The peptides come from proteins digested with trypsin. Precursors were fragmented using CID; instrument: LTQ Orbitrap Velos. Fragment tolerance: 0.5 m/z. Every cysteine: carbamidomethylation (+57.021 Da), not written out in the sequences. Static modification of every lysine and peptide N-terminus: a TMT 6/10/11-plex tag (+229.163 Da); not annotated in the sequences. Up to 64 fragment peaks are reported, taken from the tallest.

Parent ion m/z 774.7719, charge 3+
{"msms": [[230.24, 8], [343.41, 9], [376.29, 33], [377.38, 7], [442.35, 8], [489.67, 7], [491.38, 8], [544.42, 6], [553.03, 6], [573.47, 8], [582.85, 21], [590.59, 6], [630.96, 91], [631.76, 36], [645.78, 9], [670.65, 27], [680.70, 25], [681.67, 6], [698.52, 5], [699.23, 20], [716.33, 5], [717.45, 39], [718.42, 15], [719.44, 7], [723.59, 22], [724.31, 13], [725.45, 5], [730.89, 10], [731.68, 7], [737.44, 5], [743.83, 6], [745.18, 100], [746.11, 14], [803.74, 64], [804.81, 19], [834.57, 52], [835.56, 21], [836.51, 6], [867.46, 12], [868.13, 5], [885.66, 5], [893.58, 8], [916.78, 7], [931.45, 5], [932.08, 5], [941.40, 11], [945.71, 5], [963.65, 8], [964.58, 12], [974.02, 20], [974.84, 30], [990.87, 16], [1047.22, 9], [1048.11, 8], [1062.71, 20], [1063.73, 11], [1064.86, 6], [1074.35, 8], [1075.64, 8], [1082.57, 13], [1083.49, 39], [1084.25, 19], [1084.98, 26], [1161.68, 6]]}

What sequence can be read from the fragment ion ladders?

The precursor has m/z 774.7719 and charge 3+, which gives a neutral mass of 2321.294 Da.

y fragments, read from the C-terminus, starting with one water and one proton (19.018):
y1 376.29: +357.27 = K(+229.16)
y2 491.38: +115.09 = D
y3 590.59: +99.21 = V
y4 737.44: +146.85 = F
y5 834.57: +97.13 = P
y6 963.65: +129.08 = E
y7 1062.71: +99.06 = V
MH+ minus the last y ion: 1259.59 = a gap, not read here

b series from the N-terminal end, starting value H+ (1.007):
b1 343.41: +342.40 = L/I with the terminal +229.16
b2 442.35: +98.94 = V
b4 717.45: +275.10 = possibly C(+57.02) + D, or F + Q, or M(+15.99) + Q (order not shown)

Across the two ladders, b 717.45 to the complement of y 1062.71: 543.15 = possibly K(+229.16) + W (order not shown)

So far the sequence reads LV[gap 275.10][gap 543.15]VEPFVDK, with masses in place of the unread parts. Leu and Ile weigh the same, so both are written L.

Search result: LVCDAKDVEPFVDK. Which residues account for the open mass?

275.10: C(cam)D, 275.058 by calculation
543.15: AK(tmt)D, 543.322 by calculation
Peptide mass: 2321.291 Da (calculated).

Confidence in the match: 99%
Matched peaks: 376.29 y1 +K, 491.38 y2 +D, 590.59 y3 +V, 737.44 y4 +F, 834.57 y5 +P, 963.65 y6 +E, 1062.71 y7 +V, 803.74 y10++ +AKD, 941.40 y12++ +CD, 990.87 y13++ +V, 343.41 b1 +L, 442.35 b2 +V, 717.45 b4 +CD, 630.96 b7++ +AKD, 680.70 b8++ +V, 745.18 b9++ +E, 867.46 b11++ +PF, 916.78 b12++ +V, 974.02 b13++ +D, 945.71 y6-H2O, 932.08 y12-H2O++, 573.47 b6++ or y3-NH3, 377.38 y1 iso1, 718.42 b4 iso1, 835.56 y5 iso1, 1063.73 y7 iso1